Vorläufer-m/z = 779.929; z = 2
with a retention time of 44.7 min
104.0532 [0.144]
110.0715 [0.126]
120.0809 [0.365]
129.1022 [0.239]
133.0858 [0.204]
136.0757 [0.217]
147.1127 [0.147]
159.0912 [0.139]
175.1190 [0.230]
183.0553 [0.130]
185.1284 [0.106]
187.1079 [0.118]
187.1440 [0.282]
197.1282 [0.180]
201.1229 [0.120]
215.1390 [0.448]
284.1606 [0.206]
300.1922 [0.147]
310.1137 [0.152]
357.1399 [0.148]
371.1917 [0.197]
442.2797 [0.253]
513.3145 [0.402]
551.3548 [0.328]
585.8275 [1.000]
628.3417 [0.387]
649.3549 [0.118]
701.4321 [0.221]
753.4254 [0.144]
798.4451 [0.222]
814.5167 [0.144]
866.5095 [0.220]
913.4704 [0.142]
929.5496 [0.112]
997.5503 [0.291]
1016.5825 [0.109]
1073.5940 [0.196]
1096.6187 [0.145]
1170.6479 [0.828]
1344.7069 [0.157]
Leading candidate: LTSSPGSDITQALLR, 99%
Mods: none
Formula: C66H115N19O24
Calculated mass: 1557.8362 Da
Explained intensity: 48%
Bond coverage: 8 of 14
Organism: Arabidopsis thaliana
Precursor neutral mass: 1557.843 Da
Fragment matches:
mz,ion
175.1190,y1
185.1284,AL internal
187.1440,a2
197.1282,b2-H2O
215.1390,b2
284.1606,b3-H2O
357.1399,PGSD internal
371.1917,b4-H2O
585.8275,y11++
701.4321,y6
814.5167,y7
929.5496,y8
1016.5825,y9
1073.5940,y10
1170.6479,y11
1344.7069,y13

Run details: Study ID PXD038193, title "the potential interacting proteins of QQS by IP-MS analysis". The sample comes from Arabidopsis thaliana. The sample: material: anthers; time: flower stage 12-15; genotype: QQS overexpression (35S:QQS-Flag); extract: anti-FLAG immunoprecipitation. Enzyme: trypsin. Run on LTQ, fragmented with HCD.